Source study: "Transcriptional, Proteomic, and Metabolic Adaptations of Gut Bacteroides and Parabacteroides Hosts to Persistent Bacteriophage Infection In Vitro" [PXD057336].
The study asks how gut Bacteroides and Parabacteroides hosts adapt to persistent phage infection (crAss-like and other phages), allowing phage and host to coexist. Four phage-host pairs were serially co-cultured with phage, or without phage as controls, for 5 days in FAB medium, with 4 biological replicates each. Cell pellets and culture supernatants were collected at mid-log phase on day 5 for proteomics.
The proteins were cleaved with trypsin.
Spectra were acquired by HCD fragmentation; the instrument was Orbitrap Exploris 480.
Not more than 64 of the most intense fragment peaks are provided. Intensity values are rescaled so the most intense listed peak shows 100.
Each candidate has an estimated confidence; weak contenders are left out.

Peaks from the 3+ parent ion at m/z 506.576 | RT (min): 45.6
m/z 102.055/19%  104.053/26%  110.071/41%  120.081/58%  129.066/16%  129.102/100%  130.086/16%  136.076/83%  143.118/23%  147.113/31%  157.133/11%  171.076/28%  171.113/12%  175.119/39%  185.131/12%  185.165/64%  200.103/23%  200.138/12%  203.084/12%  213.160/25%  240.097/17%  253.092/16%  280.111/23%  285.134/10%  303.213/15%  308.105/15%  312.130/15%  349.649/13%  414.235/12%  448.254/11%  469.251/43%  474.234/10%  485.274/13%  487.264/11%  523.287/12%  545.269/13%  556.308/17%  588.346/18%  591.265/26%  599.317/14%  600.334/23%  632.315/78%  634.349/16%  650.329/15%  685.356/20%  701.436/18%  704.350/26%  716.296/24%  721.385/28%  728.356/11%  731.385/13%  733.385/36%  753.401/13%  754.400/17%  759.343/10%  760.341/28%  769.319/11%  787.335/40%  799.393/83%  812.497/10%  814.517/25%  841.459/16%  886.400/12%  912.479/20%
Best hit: HFDGTTGAVYAS(-18.01)PGR - 0.35
Fragment ions: imm Y 136.076, y6+ 632.315, imm F 120.081, y5+ 469.251, imm H 110.071, b8+ 787.335, y1+ 175.119, b7+ 716.296, y7+ 731.385, b7-H2O++ 349.649, b9+ 886.400, b8-H2O+ 769.319, a8+ 759.343, b2+ 285.134